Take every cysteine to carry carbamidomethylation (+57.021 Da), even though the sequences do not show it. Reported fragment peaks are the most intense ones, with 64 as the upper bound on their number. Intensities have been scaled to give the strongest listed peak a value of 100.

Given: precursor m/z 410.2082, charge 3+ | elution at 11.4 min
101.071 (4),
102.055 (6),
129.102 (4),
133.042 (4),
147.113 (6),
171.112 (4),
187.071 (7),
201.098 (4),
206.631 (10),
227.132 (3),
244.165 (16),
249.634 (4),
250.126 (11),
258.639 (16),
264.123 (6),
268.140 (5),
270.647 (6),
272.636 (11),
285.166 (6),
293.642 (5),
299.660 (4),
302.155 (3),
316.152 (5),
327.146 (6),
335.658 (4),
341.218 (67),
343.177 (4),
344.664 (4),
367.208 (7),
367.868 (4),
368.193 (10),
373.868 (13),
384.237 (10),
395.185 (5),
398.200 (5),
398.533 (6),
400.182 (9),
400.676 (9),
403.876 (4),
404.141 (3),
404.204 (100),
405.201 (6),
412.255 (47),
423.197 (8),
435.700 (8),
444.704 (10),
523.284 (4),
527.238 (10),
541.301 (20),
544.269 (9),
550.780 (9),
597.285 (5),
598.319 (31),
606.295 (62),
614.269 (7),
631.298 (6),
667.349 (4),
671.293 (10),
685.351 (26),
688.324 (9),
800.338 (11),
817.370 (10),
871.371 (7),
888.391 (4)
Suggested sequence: QRVCSGEAPPK, probability 99%
Modifications: only the fixed ones; Chemical formula: C50H85N17O17S; Calculated mass: 1227.6030 Da; Precursor mass error: -0.2 ppm; Share of listed intensity explained: 75%; Precursor neutral mass: 1227.603 Da; Order not shown by the fragments: none
Peaks accounted for:
147.11,y1+
244.17,y2+
341.22,y3+
171.11,y3++
412.26,y4+
206.63,y4++
541.30,y5+
598.32,y6+
299.66,y6++
685.35,y7+
343.18,y7++
423.20,y8++
550.78,y10++
285.17,b2+
384.24,b3+
544.27,b4+
272.64,b4++
631.30,b5+
316.15,b5++
688.32,b6+
344.66,b6++
817.37,b7+
888.39,b8+
444.70,b8++
129.10,y1-H2O+
523.28,y5-H2O+
268.14,b2-NH3+
367.21,b3-NH3+
527.24,b4-NH3+
264.12,b4-NH3++
614.27,b5-NH3+
671.29,b6-NH3+
335.66,b6-H2O++
800.34,b7-NH3+
400.18,b7-H2O++
400.68,b7-NH3++
871.37,b8-NH3+
435.70,b8-H2O++
101.07,a1+
404.20,prec-H2O+++
187.07,internal GE
102.06,imm E
133.04,imm C(cam)

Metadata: Conditions of this sample: run type: standard. Fragmentation: HCD. The peptides are synthetic standards.